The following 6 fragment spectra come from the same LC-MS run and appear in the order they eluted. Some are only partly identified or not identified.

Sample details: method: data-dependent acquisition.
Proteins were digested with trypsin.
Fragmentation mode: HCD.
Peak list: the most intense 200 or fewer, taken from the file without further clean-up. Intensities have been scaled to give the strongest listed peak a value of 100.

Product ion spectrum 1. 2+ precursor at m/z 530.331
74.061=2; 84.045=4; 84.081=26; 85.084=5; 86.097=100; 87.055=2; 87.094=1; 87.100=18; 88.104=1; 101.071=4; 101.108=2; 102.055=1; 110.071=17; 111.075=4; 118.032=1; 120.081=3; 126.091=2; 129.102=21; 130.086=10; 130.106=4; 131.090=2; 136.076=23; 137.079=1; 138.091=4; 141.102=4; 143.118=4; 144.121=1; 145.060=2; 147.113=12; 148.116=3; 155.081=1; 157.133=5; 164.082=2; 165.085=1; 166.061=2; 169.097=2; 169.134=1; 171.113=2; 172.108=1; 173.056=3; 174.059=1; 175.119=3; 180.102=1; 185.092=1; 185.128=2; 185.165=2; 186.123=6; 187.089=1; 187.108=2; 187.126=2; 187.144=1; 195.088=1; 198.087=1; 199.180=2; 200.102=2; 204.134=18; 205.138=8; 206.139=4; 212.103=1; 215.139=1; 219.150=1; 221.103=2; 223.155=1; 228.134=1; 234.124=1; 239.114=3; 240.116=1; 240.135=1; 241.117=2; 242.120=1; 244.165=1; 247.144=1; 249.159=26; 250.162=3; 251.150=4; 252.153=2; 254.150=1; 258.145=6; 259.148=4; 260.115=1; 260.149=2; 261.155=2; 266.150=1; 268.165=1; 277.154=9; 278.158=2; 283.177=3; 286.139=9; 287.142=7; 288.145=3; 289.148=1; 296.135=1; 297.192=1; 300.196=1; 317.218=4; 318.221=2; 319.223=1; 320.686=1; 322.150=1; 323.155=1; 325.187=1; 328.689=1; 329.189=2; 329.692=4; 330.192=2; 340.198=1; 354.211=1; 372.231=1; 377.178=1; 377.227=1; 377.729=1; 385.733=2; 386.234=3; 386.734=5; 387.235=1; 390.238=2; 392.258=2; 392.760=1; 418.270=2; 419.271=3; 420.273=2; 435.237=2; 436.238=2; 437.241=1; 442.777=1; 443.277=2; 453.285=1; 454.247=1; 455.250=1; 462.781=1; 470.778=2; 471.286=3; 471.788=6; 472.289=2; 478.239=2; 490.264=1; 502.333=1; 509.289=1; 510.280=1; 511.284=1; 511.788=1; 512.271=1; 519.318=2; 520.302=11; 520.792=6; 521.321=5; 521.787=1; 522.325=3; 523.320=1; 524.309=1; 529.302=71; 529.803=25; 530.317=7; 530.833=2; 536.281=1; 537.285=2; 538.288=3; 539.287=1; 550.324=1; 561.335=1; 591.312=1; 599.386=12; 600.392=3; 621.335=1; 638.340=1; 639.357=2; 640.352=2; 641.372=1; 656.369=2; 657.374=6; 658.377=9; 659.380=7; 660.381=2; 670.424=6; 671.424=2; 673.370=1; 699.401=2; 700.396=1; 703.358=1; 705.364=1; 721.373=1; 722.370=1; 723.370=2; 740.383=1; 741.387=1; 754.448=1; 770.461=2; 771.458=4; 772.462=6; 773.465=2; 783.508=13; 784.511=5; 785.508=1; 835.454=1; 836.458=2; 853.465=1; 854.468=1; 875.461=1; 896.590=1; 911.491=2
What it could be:
  YILAPK[+57.0215]GLK | tentative, 50%
  YILAPK[+57.0215]GIK | doubtful, 15%
  YILAPK[+57.0215]LGK | doubtful, 5%
Peak annotations, assuming the first: 147.11 y1 +K, 317.22 y3 +GL, 502.33 y4 +K[+57.0215], 599.39 y5 +P, 300.20 y5 2+, 670.42 y6 +A, 783.51 y7 +L, 392.26 y7 2+, 896.59 y8 +I, 277.15 b2 +YI, 390.24 b3 +L, 129.10 y1-H2O, 130.09 y1-NH3, 249.16 a2, 521.32 prec-H2O 2+, 141.10 int AP-CO, 143.12 int GL-CO, 157.13 int LA-CO, 169.10 int AP, 171.11 int GL, 185.13 int LA, 283.18 int PK[+57.0215], 340.20 int PK[+57.0215]G, 354.21 int APK[+57.0215], 84.08 immonium K-NH3, 86.10 immonium L/I, 101.11 immonium K, 136.08 immonium Y, 85.08 immonium K-NH3 isotope, 87.10 immonium L/I isotope, 88.10 immonium L/I 2nd isotope, 130.11 y1-H2O isotope, 131.09 y1-NH3 isotope, 137.08 immonium Y isotope, 144.12 int GL-CO isotope, 148.12 y1 isotope, 250.16 a2 isotope, 278.16 b2 isotope, 318.22 y3 isotope, 392.76 y7 2+ isotope, 600.39 y5 isotope, 671.42 y6 isotope, 784.51 y7 isotope, 785.51 y7 2nd isotope

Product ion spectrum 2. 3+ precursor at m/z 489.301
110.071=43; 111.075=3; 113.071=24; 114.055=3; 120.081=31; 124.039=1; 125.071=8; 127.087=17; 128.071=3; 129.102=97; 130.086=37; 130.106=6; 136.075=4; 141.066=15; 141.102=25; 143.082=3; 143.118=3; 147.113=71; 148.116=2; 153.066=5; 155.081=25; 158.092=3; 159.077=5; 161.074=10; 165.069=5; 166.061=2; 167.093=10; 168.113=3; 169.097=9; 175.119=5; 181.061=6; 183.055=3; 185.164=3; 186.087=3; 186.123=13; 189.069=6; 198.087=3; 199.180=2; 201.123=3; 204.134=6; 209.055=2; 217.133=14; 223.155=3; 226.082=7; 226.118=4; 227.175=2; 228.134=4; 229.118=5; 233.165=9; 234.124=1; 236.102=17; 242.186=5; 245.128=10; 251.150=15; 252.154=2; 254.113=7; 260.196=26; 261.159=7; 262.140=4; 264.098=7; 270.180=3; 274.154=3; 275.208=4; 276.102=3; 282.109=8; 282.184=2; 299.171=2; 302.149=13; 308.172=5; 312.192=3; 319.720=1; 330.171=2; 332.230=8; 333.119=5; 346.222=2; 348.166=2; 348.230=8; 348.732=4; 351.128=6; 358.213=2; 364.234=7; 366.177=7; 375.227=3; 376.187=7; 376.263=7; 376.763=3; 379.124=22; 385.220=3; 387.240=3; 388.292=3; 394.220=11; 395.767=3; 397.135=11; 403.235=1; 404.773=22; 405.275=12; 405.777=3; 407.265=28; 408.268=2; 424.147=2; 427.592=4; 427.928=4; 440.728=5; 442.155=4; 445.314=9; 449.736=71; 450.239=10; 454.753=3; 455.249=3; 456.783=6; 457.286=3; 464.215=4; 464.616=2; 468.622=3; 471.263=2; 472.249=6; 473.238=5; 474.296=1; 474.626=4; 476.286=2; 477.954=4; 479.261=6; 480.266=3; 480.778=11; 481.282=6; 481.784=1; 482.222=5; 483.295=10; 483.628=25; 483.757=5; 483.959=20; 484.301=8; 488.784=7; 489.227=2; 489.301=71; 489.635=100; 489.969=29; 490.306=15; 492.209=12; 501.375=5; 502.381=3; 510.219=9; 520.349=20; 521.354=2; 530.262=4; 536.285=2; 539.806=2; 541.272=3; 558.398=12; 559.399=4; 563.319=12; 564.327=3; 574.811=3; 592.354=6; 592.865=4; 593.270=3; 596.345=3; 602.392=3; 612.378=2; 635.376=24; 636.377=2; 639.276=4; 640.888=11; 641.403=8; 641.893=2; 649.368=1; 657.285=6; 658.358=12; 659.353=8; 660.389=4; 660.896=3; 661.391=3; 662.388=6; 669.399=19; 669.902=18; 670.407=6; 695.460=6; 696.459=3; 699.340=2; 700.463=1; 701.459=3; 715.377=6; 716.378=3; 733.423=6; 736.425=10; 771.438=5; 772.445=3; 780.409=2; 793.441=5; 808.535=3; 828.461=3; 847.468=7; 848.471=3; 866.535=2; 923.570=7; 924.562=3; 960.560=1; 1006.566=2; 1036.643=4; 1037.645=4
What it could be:
  KGPFIDLHLLK[+57.0215]K | leaning, 70%
  KGPFIDLH[+57.0215]LLKK | doubtful, 5%
Peak annotations, assuming the first: 147.11 y1 +K, 332.23 y2 +K[+57.0215], 445.31 y3 +L, 558.40 y4 +L, 695.46 y5 +H, 348.23 y5 2+, 808.54 y6 +L, 404.77 y6 2+, 923.57 y7 +D, 1036.64 y8 +I, 592.35 y9 2+ +F, 640.89 y10 2+ +P, 427.59 y10 3+, 669.40 y11 2+ +G, 186.12 b2 +KG, 658.36 b6, 771.44 b7 +L, 454.75 b8 2+ +H, 660.39 b11 2+ +LLK[+57.0215], 129.10 y1-H2O, 130.09 y1-NH3, 168.11 b2-H2O, 169.10 b2-NH3, 483.30 prec-H2O 3+, 483.63 prec-NH3 3+, 489.30 prec 3+, 302.15 int GPF, 358.21 int PFI, 364.23 int LHL, 366.18 int DLH, 376.19 int FID, 473.24 int PFID, 479.26 int IDLH, 110.07 immonium H, 120.08 immonium F, 111.08 immonium H isotope, 130.11 y1-H2O isotope, 148.12 y1 isotope, 348.73 y5 2+ isotope, 405.28 y6 2+ isotope, 405.78 y6 2+ 2nd isotope, 427.93 y10 3+ isotope, 480.27 int IDLH isotope, 483.96 prec-NH3 3+ isotope, 489.64 prec 3+ isotope, 489.97 prec 3+ 2nd isotope, 490.31 prec 3+ 3rd isotope, 559.40 y4 isotope, 660.90 b11 2+ isotope, 661.39 b11 2+ 2nd isotope, 669.90 y11 2+ isotope, 670.41 y11 2+ 2nd isotope, 696.46 y5 isotope, 772.45 b7 isotope, 1037.65 y8 isotope

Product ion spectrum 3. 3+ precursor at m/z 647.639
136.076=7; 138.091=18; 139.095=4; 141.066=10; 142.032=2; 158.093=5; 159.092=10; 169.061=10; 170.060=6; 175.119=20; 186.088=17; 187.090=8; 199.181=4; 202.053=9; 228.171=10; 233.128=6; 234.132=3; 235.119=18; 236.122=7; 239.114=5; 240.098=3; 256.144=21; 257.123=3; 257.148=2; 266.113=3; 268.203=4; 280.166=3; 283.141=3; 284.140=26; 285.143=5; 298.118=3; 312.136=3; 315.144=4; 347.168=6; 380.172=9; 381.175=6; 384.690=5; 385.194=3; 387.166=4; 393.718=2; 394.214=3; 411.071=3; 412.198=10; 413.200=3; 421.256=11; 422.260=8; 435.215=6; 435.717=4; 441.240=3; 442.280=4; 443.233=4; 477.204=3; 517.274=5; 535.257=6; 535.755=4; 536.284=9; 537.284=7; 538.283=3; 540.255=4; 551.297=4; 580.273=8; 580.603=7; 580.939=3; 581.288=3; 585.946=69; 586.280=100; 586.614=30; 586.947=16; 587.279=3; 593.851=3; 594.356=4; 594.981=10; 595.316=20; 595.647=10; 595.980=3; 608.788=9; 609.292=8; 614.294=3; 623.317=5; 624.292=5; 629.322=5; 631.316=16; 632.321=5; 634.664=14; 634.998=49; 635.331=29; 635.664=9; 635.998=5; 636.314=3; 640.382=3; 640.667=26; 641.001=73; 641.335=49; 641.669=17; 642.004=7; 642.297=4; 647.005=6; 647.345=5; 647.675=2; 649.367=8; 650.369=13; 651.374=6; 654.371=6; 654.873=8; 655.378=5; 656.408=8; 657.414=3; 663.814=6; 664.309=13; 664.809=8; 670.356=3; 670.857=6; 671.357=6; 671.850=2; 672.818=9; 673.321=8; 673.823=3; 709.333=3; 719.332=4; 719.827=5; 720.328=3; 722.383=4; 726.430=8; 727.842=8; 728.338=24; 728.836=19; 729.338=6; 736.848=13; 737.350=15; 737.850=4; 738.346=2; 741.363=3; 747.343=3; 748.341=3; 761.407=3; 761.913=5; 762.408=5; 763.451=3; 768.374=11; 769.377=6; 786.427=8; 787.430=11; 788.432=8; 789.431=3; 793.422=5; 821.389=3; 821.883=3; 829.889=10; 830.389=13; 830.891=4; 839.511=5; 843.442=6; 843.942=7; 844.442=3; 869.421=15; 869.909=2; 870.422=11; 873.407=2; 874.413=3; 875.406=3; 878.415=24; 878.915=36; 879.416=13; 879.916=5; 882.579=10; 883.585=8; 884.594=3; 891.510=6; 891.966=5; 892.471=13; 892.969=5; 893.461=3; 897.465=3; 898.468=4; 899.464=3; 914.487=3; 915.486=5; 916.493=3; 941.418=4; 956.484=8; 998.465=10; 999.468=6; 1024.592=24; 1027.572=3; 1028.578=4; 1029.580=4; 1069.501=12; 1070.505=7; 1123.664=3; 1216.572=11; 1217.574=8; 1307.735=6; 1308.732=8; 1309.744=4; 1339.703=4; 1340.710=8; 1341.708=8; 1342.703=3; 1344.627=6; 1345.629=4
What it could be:
  ANPWQQFAETHNK[+42.0106]GDR | fairly confident, 90%
Peak annotations: 175.12 y1 +R, 347.17 y3 +GD, 517.27 y4 +K[+42.0106], 631.32 y5 +N, 768.37 y6 +H, 384.69 y6 2+, 869.42 y7 +T, 435.22 y7 2+, 998.47 y8 +E, 1069.50 y9 +A, 535.26 y9 2+, 1216.57 y10 +F, 608.79 y10 2+, 1344.63 y11 +Q, 672.82 y11 2+, 736.85 y12 2+ +Q, 829.89 y13 2+ +W, 878.42 y14 2+ +P, 585.95 y14 3+, 186.09 b2 +AN, 283.14 b3 +P, 614.29 y5-NH3, 663.81 y11-H2O 2+, 664.31 y11-NH3 2+, 727.84 y12-H2O 2+, 728.34 y12-NH3 2+, 869.91 y14-NH3 2+, 169.06 b2-NH3, 266.11 b3-NH3, 158.09 a2, 412.20 int PWQ, 540.26 int PWQQ, 159.09 immonium W, 385.19 y6 2+ isotope, 413.20 int PWQ isotope, 435.72 y7 2+ isotope, 535.76 y9 2+ isotope, 586.28 y14 3+ isotope, 586.61 y14 3+ 2nd isotope, 586.95 y14 3+ 3rd isotope, 609.29 y10 2+ isotope, 632.32 y5 isotope, 664.81 y11-NH3 2+ isotope, 673.32 y11 2+ isotope, 673.82 y11 2+ 2nd isotope, 728.84 y12-NH3 2+ isotope, 729.34 y12-NH3 2+ 2nd isotope, 737.35 y12 2+ isotope, 737.85 y12 2+ 2nd isotope, 738.35 y12 2+ 3rd isotope, 769.38 y6 isotope, 830.39 y13 2+ isotope, 830.89 y13 2+ 2nd isotope, 870.42 y7 isotope, 878.92 y14 2+ isotope, 879.42 y14 2+ 2nd isotope, 879.92 y14 2+ 3rd isotope, 999.47 y8 isotope, 1070.51 y9 isotope, 1217.57 y10 isotope, 1345.63 y11 isotope

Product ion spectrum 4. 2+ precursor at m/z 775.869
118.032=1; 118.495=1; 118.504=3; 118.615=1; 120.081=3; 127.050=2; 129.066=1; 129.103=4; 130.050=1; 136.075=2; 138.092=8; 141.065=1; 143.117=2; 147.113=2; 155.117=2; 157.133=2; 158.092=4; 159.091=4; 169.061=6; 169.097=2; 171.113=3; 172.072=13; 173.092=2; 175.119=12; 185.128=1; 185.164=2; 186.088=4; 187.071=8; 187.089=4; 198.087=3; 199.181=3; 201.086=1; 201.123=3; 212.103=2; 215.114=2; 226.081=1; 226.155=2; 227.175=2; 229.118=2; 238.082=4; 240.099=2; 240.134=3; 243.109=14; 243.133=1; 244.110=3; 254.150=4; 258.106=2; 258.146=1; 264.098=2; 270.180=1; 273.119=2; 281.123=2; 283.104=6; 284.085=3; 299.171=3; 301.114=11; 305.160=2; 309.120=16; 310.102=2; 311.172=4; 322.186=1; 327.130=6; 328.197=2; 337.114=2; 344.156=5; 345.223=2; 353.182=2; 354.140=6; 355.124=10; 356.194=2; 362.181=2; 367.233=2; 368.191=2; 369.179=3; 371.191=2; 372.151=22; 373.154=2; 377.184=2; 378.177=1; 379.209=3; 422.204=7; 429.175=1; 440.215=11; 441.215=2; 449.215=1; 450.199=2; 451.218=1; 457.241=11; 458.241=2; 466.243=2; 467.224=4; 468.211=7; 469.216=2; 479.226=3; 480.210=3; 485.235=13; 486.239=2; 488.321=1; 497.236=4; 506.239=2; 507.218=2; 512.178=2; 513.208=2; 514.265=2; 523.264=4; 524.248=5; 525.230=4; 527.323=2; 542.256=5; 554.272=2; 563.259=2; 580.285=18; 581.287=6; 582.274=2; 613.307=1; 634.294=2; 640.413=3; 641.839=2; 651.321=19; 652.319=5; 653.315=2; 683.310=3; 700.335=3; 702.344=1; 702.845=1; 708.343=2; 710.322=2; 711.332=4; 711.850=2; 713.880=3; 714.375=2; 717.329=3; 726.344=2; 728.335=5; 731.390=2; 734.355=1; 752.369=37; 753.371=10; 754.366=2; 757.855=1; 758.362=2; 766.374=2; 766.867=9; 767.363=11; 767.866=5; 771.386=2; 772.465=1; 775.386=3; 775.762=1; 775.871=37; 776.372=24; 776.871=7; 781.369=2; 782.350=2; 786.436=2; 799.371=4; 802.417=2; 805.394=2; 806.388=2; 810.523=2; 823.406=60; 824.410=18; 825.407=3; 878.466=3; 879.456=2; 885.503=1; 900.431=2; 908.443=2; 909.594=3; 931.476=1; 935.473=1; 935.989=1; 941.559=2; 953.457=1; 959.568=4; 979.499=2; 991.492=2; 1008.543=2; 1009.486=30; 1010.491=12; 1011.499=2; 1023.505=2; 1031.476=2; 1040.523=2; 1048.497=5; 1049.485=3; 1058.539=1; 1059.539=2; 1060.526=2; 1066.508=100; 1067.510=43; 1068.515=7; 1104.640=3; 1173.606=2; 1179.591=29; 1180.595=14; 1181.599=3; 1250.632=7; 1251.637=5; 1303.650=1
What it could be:
  QGN[+0.9840]ALGWATAGGSGFR | leaning, 65%
  Q[+0.9840]GNALGWATAGGSGFR | doubtful, 35%
Peak annotations, assuming the first: 175.12 y1 +R, 322.19 y2 +F, 379.21 y3 +G, 466.24 y4 +S, 523.26 y5 +G, 580.29 y6 +G, 651.32 y7 +A, 752.37 y8 +T, 823.41 y9 +A, 1009.49 y10 +W, 1066.51 y11 +G, 1179.59 y12 +L, 1250.63 y13 +A, 186.09 b2 +QG, 301.11 b3 +N[+0.9840], 372.15 b4 +A, 485.24 b5 +L, 542.26 b6 +G, 728.34 b7 +W, 799.37 b8 +A, 305.16 y2-NH3, 362.18 y3-NH3, 449.22 y4-NH3, 506.24 y5-NH3, 563.26 y6-NH3, 634.29 y7-NH3, 734.36 y8-H2O, 805.39 y9-H2O, 1048.50 y11-H2O, 1049.49 y11-NH3, 169.06 b2-NH3, 283.10 b3-H2O, 284.09 b3-NH3, 354.14 b4-H2O, 355.12 b4-NH3, 467.22 b5-H2O, 468.21 b5-NH3, 524.25 b6-H2O, 525.23 b6-NH3, 710.32 b7-H2O, 781.37 b8-H2O, 782.35 b8-NH3, 953.46 b10-H2O, 158.09 a2, 273.12 a3, 344.16 a4, 457.24 a5, 514.27 a6, 766.87 prec-H2O 2+, 767.36 prec-NH3 2+, 775.87 prec 2+, 129.07 int AG, 143.12 int LG-CO, 157.13 int AL-CO, 171.11 int LG, 173.09 int AT, 185.13 int AL, 187.07 int N[+0.9840]A, 244.11 int GW, 120.08 immonium F, 159.09 immonium W, 373.15 b4 isotope, 458.24 a5 isotope, 469.22 b5-NH3 isotope, 486.24 b5 isotope, 581.29 y6 isotope, 652.32 y7 isotope, 753.37 y8 isotope, 767.87 prec-NH3 2+ isotope, 776.37 prec 2+ isotope, 776.87 prec 2+ 2nd isotope, 824.41 y9 isotope, 825.41 y9 2nd isotope, 1010.49 y10 isotope, 1011.50 y10 2nd isotope, 1067.51 y11 isotope, 1068.52 y11 2nd isotope, 1180.60 y12 isotope, 1181.60 y12 2nd isotope, 1251.64 y13 isotope

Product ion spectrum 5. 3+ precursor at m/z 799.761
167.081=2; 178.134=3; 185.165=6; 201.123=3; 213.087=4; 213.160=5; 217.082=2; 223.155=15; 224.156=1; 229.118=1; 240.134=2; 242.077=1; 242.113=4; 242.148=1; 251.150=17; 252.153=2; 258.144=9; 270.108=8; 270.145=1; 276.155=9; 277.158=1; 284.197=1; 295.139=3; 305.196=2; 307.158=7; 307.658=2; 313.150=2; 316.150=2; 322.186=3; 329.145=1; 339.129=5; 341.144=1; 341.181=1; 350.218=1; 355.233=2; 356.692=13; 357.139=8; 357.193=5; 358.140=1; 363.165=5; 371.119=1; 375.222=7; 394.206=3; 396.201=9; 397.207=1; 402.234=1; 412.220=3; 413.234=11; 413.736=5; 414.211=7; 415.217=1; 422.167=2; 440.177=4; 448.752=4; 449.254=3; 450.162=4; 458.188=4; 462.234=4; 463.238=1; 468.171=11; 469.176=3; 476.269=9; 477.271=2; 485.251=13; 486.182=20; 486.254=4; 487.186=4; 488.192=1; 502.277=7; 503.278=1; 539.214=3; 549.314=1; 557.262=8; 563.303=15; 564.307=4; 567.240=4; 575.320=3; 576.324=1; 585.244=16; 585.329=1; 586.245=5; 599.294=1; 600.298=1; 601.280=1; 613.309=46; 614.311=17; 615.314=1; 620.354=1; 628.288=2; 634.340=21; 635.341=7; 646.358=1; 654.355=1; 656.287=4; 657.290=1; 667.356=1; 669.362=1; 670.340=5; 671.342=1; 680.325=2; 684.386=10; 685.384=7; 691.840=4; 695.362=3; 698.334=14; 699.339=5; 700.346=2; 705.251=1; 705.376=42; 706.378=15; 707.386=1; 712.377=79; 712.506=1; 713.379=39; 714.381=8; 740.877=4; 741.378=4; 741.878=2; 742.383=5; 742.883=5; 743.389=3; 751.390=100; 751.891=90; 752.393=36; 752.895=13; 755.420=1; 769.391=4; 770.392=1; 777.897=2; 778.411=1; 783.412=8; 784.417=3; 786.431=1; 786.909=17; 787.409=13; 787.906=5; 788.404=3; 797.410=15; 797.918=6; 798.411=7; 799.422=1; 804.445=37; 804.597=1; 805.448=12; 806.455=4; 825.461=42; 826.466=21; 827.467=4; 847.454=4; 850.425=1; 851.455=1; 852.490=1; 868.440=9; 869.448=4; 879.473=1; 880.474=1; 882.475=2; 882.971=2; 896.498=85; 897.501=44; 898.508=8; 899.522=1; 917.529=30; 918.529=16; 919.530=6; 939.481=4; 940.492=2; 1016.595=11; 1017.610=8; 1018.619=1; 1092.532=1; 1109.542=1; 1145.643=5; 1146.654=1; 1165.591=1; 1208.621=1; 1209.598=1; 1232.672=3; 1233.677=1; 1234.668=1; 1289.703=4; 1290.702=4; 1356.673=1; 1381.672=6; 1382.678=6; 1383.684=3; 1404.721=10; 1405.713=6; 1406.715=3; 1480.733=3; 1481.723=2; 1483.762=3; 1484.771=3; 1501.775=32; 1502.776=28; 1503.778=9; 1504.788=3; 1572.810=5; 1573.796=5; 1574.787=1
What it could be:
  HIYAQVIAPN[+0.9840]GSEVLVAASTVEK | confident, 99%
Peak annotations: 276.16 y2 +EK, 375.22 y3 +V, 476.27 y4 +T, 563.30 y5 +S, 634.34 y6 +A, 705.38 y7 +A, 804.45 y8 +V, 917.53 y9 +L, 1016.60 y10 +V, 1145.64 y11 +E, 1232.67 y12 +S, 1289.70 y13 +G, 1404.72 y14 +N[+0.9840], 1501.78 y15 +P, 751.39 y15 2+, 1572.81 y16 +A, 786.91 y16 2+, 251.15 b2 +HI, 414.21 b3 +Y, 485.25 b4 +A, 613.31 b5 +Q, 307.16 b5 2+, 712.38 b6 +V, 356.69 b6 2+, 825.46 b7 +I, 413.23 b7 2+, 896.50 b8 +A, 448.75 b8 2+, 1165.59 b11 +PN[+0.9840]G, 1381.67 b13 +SE, 1480.73 b14 +V, 740.88 b14 2+, 797.41 b15 2+ +L, 882.48 b17 2+ +VA, 258.14 y2-H2O, 786.43 y8-H2O, 899.52 y9-H2O, 1483.76 y15-H2O, 742.38 y15-H2O 2+, 777.90 y16-H2O 2+, 396.20 b3-H2O, 879.47 b8-NH3, 223.16 a2, 684.39 a6, 185.17 int VI-CO, 201.12 int TV, 213.09 int PN[+0.9840], 213.16 int VI, 217.08 int SE, 229.12 int EV, 242.15 int VAA, 270.11 int PN[+0.9840]G, 284.20 int VIA, 316.15 int SEV, 341.14 int APN[+0.9840]G, 355.23 int LVAA, 357.14 int PN[+0.9840]GS, 363.17 int YAQ, 397.21 int IAPN[+0.9840], 462.23 int YAQV, 486.18 int PN[+0.9840]GSE, 224.16 a2 isotope, 252.15 b2 isotope, 277.16 y2 isotope, 307.66 b5 2+ isotope, 357.19 b6 2+ isotope, 358.14 int PN[+0.9840]GS isotope, 413.74 b7 2+ isotope, 415.22 b3 isotope, 449.25 b8 2+ isotope, 463.24 int YAQV isotope, 477.27 y4 isotope, 486.25 b4 isotope, 487.19 int PN[+0.9840]GSE isotope, 488.19 int PN[+0.9840]GSE 2nd isotope, 564.31 y5 isotope, 614.31 b5 isotope, 615.31 b5 2nd isotope, 635.34 y6 isotope, 685.38 a6 isotope, 706.38 y7 isotope, 707.39 y7 2nd isotope, 713.38 b6 isotope, 714.38 b6 2nd isotope, 741.38 b14 2+ isotope, 741.88 b14 2+ 2nd isotope, 742.88 y15-H2O 2+ isotope, 743.39 y15-H2O 2+ 2nd isotope, 751.89 y15 2+ isotope, 752.39 y15 2+ 2nd isotope, 752.90 y15 2+ 3rd isotope, 787.41 y16 2+ isotope, 787.91 y16 2+ 2nd isotope, 788.40 y16 2+ 3rd isotope, 797.92 b15 2+ isotope, 805.45 y8 isotope, 806.46 y8 2nd isotope, 826.47 b7 isotope, 827.47 b7 2nd isotope, 880.47 b8-NH3 isotope, 882.97 b17 2+ isotope, 897.50 b8 isotope, 898.51 b8 2nd isotope, 918.53 y9 isotope, 919.53 y9 2nd isotope, 1146.65 y11 isotope, 1233.68 y12 isotope, 1290.70 y13 isotope, 1382.68 b13 isotope, 1383.68 b13 2nd isotope, 1405.71 y14 isotope, 1406.72 y14 2nd isotope, 1484.77 y15-H2O isotope, 1502.78 y15 isotope, 1503.78 y15 2nd isotope, 1504.79 y15 3rd isotope

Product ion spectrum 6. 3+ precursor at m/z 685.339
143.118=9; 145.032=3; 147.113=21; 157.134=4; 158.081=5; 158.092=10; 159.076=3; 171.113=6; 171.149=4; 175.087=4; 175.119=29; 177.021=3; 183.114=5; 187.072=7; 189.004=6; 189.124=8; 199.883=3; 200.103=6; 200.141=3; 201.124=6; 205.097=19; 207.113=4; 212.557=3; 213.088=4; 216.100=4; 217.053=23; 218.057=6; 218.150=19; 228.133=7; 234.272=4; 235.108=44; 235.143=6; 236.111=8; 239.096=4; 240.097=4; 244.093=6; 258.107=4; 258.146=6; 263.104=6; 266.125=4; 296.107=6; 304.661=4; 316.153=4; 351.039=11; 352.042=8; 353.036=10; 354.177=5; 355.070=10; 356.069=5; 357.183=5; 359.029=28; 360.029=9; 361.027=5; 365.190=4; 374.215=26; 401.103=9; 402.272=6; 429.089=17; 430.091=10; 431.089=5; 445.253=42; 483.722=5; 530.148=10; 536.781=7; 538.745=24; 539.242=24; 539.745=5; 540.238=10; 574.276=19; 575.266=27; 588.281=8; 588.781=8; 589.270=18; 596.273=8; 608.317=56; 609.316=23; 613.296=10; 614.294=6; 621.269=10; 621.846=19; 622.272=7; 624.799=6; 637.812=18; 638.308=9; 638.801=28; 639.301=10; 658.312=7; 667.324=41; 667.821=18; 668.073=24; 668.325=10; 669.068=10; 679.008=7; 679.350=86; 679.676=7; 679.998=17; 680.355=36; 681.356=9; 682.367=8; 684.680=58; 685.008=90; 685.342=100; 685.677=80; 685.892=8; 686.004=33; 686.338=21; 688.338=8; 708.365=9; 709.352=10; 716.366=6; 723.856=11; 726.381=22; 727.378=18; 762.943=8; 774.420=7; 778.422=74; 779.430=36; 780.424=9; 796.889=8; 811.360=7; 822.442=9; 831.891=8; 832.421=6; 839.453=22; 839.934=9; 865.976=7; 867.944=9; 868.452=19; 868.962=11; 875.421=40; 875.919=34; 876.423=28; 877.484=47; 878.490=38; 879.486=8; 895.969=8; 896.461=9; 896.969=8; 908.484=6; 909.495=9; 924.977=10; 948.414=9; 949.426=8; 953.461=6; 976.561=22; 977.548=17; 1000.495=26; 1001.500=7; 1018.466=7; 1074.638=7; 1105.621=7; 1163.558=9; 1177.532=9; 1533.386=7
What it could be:
  DFNEALVHQVVVAYAAGAR with an aluminium ion in place of three protons (+23.958 Da); the site is not settled | fairly confident, 90%
Peak annotations: 175.12 y1 +R, 374.22 y4 +AGA, 445.25 y5 +A, 608.32 y6 +Y, 304.66 y6 2+, 679.35 y7 +A, 778.42 y8 +V, 877.48 y9 +V, 976.56 y10 +V, 762.94 y15 2+, 401.10 b3 +D[+23.9581]FN, 530.15 b4 +E, 1177.53 b10, 589.27 b10 2+, 638.80 b11 2+ +V, 688.34 b12 2+ +V, 723.86 b13 2+ +A, 158.09 y1-NH3, 357.18 y4-NH3, 831.89 b15-H2O 2+, 679.68 prec-NH3 3+, 685.34 prec 3+, 200.10 int AAG, 609.32 y6 isotope, 639.30 b11 2+ isotope, 680.36 y7 isotope, 681.36 y7 2nd isotope, 685.68 prec 3+ isotope, 779.43 y8 isotope, 878.49 y9 isotope, 879.49 y9 2nd isotope